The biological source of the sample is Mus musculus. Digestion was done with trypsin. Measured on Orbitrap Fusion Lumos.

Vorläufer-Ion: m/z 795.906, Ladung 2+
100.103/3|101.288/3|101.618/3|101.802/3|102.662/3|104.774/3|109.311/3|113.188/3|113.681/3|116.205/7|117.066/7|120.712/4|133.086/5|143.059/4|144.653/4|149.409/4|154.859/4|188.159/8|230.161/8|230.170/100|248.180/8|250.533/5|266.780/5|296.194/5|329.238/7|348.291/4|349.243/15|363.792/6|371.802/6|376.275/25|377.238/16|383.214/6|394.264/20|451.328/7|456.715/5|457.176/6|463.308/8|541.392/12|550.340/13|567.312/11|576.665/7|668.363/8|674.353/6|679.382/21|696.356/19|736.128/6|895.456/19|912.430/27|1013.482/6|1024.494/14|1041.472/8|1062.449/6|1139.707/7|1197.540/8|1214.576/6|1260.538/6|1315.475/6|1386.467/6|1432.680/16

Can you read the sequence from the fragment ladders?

Taking the precursor at m/z 795.906 with its charge of 2+, we get a neutral mass of 1589.797 Da.

y-ion series, C-terminus onward, starting at 19.018 (water plus a proton):
y1 376.275: +357.257 = K(+229.16)
y2 463.308: +87.033 = S
y3 550.340: +87.032 = S
y4 679.382: +129.042 = E
y6 895.456: +216.074 = a gap that could be D + T, or E + S
y7 1024.494: +129.038 = E
y8 1214.576: +190.082 = W(+3.99)
Intact peptide (MH+) less the final y ion: 376.23 = F with the terminal +229.16

b series, read from the N-terminus, beginning at a proton (1.007):
b1 377.238: +376.231 = F with the terminal +229.16
b2 567.312: +190.074 = W(+3.99)
b3 696.356: +129.044 = E
b5 912.430: +216.074 = a gap that could be D + T, or E + S
b6 1041.472: +129.042 = E
From the last b ion to the whole peptide (MH+ - H2O): 531.32 = a stretch that the mass alone does not identify

Sequence with mass gaps: (+229.16)-FW(+3.99)E[216.074]ESSK(+229.16).

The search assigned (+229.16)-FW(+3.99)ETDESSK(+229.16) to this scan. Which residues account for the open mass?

TD weighs 216.075, for the gap of 216.074.
Total: 1589.798 Da calculated, 1589.797 Da from the precursor.

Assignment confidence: 0.90
Peak labels:
230.170,cleaved tag
912.430,b5
376.275,y1
679.382,y4
895.456,y6
696.356,b3
377.238,b1
349.243,a1
1024.494,y7
550.340,y3
567.312,b2
1041.472,b6
668.363,a3
463.308,y2
1013.482,a6
1214.576,y8